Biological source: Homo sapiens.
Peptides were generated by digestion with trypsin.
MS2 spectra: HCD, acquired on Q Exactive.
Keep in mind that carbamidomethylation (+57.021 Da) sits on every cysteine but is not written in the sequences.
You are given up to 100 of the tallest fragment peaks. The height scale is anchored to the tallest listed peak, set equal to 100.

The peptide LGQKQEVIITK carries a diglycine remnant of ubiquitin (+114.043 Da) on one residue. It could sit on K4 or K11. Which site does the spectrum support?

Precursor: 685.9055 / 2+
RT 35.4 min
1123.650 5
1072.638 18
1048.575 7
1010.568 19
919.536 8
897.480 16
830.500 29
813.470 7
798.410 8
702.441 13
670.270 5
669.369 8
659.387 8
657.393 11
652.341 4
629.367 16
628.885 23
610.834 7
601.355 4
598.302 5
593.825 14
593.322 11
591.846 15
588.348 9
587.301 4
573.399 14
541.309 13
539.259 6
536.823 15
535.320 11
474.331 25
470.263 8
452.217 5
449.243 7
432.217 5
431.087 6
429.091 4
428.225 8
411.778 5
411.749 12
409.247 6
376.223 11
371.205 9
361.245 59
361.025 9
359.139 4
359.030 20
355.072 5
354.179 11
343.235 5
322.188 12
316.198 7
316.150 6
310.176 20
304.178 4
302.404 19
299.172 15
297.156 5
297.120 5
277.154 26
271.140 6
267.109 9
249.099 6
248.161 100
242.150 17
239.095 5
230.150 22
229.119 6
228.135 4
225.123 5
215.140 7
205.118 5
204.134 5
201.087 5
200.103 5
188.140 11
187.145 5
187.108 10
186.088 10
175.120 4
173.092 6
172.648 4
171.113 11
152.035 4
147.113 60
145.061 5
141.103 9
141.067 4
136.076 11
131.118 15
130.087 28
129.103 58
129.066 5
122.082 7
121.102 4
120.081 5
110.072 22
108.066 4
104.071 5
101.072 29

The modification is on K4: LGQK[GG]QEVIITK. The fragment evidence, y1 at 147.113, y2 at 248.161 and y3 at 361.245, agrees with K4 but not with K11.

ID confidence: 99%
Peak labels:
101.07,imm(Q)
129.10,y1-H2O
130.09,y1-NH3
147.11,y1
171.11,b2
186.09,int. GQ
187.15,int. IT-CO
215.14,int. IT
229.12,int. EV
230.15,y2-H2O
248.16,y2
299.17,b3
343.24,y3-H2O
361.25,y3
371.21,int. QK[GG]
428.23,int. GQK[GG]
449.24,b7++
470.26,int. QEVI
474.33,y4
536.82,y8++
541.31,b4
573.40,y5
591.85,y9-H2O++
629.37,y10++
652.34,b5-NH3
669.37,b5
702.44,y6
798.41,b6
813.47,y7-NH3
830.50,y7
897.48,b7
1010.57,b8
1072.64,y8
1123.65,b9